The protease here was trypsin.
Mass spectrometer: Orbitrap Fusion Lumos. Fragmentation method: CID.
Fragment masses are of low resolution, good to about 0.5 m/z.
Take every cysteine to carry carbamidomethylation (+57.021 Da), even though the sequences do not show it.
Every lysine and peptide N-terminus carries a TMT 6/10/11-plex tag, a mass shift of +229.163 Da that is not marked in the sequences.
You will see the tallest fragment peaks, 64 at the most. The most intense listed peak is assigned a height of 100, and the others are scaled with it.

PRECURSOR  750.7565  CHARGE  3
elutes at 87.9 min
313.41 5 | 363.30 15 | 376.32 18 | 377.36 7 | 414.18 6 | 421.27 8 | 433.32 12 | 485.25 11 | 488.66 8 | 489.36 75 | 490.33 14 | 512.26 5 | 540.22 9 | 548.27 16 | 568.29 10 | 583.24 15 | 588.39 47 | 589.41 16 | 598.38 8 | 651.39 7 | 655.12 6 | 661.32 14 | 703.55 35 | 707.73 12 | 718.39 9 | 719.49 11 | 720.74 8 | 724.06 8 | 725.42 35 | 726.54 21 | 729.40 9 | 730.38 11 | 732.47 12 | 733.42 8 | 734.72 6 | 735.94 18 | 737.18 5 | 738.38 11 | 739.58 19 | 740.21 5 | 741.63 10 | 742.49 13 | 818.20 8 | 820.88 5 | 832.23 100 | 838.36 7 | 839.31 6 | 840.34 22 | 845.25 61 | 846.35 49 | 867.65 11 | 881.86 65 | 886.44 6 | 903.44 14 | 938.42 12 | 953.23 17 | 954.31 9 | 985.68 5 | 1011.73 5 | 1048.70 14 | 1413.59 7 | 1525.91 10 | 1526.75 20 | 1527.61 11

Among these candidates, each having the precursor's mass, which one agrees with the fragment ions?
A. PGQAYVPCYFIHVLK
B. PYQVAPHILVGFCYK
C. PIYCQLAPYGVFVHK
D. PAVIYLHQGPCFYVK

(A)
Matching b and y ions: 16 for A, 7 for B, 4 for C and 7 for D.

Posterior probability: 99%
Labelled peaks: {"y1 +K": 376.32, "y2 +L": 489.36, "y3 +V": 588.39, "y4 +H": 725.42, "y4++": 363.30, "y5 +I": 838.36, "y6 +F": 985.68, "y8++ +CY": 655.12, "y9++ +P": 703.55, "b3 +PGQ": 512.26, "b4 +A": 583.24, "b6 +YV": 845.25, "b11": 1525.91, "b12++ +H": 832.23, "b13++ +V": 881.86, "b14++ +L": 938.42, "b5-NH3": 729.40, "a5": 718.39, "y2 isotope": 490.33, "y3 isotope": 589.41, "y4 isotope": 726.54}